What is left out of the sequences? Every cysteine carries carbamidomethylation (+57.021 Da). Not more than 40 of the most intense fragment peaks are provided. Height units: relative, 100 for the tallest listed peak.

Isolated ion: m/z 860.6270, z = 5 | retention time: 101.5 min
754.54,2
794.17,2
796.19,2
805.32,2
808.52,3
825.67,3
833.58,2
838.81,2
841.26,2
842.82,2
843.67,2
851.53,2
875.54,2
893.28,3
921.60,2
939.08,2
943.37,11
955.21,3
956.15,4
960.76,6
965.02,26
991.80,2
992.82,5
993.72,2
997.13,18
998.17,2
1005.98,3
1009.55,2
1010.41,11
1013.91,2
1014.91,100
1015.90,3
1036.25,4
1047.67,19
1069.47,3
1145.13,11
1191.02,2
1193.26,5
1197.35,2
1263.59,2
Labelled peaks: none
Possible identities: no confident match

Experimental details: The biological source of the sample is Staphylococcus aureus subsp. aureus str. Newman. The enzyme used for digestion was trypsin. The method of fragmentation was CID. The fragment scans are low resolution (about ±0.5 m/z).